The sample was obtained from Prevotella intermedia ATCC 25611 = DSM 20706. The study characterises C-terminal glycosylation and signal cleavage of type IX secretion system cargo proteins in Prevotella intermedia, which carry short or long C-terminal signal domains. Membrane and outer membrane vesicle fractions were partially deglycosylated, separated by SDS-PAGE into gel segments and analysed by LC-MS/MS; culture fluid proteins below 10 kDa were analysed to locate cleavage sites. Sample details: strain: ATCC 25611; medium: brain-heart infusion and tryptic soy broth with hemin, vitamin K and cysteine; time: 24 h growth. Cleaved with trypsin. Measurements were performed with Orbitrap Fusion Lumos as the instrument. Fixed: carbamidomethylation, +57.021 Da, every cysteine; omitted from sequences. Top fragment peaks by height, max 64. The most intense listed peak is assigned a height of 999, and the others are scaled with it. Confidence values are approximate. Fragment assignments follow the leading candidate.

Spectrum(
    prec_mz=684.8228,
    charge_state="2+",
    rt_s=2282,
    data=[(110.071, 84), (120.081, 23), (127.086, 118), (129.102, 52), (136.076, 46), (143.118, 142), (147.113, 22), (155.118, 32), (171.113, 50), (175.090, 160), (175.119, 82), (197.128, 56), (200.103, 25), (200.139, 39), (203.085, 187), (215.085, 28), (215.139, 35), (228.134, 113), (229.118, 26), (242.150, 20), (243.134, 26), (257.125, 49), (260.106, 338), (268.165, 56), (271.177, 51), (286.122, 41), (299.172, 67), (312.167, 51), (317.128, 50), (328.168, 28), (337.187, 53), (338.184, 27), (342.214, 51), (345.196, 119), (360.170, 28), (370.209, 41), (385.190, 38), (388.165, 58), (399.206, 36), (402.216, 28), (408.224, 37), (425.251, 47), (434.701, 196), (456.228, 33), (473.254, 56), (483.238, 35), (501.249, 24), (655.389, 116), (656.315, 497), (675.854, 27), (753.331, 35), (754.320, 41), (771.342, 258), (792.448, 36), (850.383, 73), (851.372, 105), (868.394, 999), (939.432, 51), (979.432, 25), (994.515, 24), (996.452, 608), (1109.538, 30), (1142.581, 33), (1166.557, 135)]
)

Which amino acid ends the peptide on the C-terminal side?
Arginine, i.e. R.

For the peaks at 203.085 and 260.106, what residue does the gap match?
The step is 57.021; glycine (G) has residue mass 57.021 and matches it.

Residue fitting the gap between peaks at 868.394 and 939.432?
Gap 71.038: alanine (A), residue mass 71.037.

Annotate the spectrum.
175.12 = y1, 338.18 = y2, 656.32 = y5, 771.34 = y6, 868.39 = y7, 434.70 = y7^2, 939.43 = y8, 996.45 = y9, 1109.54 = y10, 1166.56 = y11, 203.09 = b2, 260.11 = b3, 501.25 = b6, 754.32 = y6-NH3, 851.37 = y7-NH3, 979.43 = y9-NH3, 483.24 = b6-H2O, 175.09 = a2, 473.25 = a6, 143.12 = int. GI-CO, 171.11 = int. GI, 228.13 = int. GIG, 242.15 = int. IGA, 299.17 = int. GIGA, 120.08 = immonium F, 136.08 = immonium Y

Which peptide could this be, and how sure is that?
AMGIGAPN[Deamidated]GNFYR, 98%

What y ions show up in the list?
y1, y2, y5, y6, y7, y8, y9, y10 and y11.